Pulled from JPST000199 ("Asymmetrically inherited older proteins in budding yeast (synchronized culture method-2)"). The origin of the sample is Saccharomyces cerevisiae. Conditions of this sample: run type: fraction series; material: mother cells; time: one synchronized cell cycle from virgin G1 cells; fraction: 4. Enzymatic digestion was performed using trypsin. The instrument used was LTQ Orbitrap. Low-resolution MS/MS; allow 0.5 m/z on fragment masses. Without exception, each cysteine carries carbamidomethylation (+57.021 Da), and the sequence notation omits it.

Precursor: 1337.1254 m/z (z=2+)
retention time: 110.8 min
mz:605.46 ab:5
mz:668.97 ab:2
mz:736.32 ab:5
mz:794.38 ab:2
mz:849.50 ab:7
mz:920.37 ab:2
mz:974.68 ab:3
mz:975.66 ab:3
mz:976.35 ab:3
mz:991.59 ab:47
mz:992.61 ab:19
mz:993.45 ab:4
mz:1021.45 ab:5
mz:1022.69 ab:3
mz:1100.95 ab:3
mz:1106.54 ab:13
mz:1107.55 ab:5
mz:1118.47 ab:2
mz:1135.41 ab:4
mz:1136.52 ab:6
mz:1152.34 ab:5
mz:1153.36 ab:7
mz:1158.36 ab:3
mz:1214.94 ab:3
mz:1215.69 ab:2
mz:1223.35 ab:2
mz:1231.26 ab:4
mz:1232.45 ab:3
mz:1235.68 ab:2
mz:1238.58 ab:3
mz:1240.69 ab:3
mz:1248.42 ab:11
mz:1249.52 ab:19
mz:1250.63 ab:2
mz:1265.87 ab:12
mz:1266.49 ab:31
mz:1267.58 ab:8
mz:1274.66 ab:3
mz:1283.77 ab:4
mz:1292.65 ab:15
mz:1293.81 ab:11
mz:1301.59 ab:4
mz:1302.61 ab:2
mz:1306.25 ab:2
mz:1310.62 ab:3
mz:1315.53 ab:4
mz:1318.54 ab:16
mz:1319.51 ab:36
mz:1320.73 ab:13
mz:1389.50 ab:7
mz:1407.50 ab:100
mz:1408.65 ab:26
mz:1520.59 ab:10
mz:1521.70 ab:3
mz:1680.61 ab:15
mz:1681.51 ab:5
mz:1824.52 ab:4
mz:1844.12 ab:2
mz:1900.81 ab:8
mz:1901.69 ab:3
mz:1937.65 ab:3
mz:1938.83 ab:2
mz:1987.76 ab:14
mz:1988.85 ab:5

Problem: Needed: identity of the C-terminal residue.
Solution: The residue is lysine (K).

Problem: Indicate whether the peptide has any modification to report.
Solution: Nope.

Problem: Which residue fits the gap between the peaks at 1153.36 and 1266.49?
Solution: Observed 113.13, residue mass 113.08, matched to leucine or isoleucine (L/I).

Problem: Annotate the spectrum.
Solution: y8 = 736.32, y9 = 849.50, y10 = 920.37, y11 = 1021.45, y12 = 1152.34, y14 = 1310.62, y15 = 1407.50, y16 = 1520.59, y17 = 1680.61, y19 = 1900.81, y20 = 1987.76, y22(2+) = 1100.95, y24(2+) = 1214.94, b10 = 1153.36, b11 = 1266.49, b18 = 1937.65, y14-H2O = 1292.65, y15-H2O = 1389.50, b9-NH3 = 976.35, b10-NH3 = 1136.52, b11-H2O = 1248.42, b11-NH3 = 1249.52, a11 = 1238.58, b11-NH3 M+1 = 1250.63, b11 M+1 = 1267.58, y14-H2O M+1 = 1293.81, y15 M+1 = 1408.65, y17 M+1 = 1681.51, y19 M+1 = 1901.69, b18 M+1 = 1938.83, y20 M+1 = 1988.85

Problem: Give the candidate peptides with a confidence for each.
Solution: MLLDNVSGYCIPGTMTALMGESGAGK
Probability: 0.99